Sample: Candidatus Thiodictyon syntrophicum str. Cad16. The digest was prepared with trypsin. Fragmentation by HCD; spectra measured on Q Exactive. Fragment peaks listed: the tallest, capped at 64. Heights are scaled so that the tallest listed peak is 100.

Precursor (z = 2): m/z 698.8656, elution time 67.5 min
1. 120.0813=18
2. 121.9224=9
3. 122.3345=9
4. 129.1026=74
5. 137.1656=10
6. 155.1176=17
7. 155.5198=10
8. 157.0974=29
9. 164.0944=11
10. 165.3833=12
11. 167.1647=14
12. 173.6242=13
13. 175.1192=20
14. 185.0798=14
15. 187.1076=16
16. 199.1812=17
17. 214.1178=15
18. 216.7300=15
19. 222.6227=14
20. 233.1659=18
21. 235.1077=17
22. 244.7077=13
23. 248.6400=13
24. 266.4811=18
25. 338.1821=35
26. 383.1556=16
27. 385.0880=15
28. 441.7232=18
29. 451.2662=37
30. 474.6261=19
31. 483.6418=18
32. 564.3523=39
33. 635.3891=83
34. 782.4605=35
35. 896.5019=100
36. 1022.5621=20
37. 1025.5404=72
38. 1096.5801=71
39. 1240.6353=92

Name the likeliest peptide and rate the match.
GVGSAENFALLYR - firm

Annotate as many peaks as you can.
y1 = 175.1192, y2 = 338.1821, y3 = 451.2662, y4 = 564.3523, y5 = 635.3891, y6 = 782.4605, y7 = 896.5019, y8 = 1025.5404, y9 = 1096.5801, y11 = 1240.6353, b2 = 157.0974, b3 = 214.1178, a2 = 129.1026, immonium F = 120.0813